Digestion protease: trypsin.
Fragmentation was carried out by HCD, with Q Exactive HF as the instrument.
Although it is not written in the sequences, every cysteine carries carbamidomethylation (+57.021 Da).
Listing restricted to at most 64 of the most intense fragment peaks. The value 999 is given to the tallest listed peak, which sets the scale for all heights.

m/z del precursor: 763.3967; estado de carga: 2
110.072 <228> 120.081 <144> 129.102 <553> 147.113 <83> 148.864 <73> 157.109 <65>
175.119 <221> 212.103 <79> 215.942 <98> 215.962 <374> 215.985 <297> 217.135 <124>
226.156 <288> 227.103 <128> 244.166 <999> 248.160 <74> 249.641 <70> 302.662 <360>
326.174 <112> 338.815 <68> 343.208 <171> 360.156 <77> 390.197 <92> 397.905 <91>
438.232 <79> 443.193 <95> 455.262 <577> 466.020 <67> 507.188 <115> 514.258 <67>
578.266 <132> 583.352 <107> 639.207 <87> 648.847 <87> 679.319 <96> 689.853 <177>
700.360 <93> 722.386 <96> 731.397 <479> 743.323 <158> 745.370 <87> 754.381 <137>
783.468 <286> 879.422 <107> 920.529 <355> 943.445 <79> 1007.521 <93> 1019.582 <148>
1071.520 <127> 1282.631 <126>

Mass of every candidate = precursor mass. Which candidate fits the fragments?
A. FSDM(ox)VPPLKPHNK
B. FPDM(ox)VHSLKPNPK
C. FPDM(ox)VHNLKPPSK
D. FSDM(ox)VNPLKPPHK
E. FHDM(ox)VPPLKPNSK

The answer is B. In terms of matched b and y ions, the counts are 2 for A, 14 for B, 8 for C, 2 for D and 4 for E.

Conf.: 99%
Assigned peaks: [(110.072, "immonium H"), (120.081, "immonium F"), (129.102, "y1-H2O"), (147.113, "y1"), (212.103, "internal PN"), (217.135, "a2"), (226.156, "y2-H2O"), (244.166, "y2"), (360.156, "b3"), (438.232, "y4-NH3"), (443.193, "b4-CH4SO"), (455.262, "y4"), (507.188, "b4"), (583.352, "y5"), (679.319, "b6-CH4SO"), (689.853, "y12 2+"), (731.397, "parent-CH4SO 2+"), (743.323, "b6"), (754.381, "parent-H2O 2+"), (783.468, "y7"), (920.529, "y8"), (943.445, "b8"), (1019.582, "y9"), (1071.520, "b9"), (1282.631, "b11")]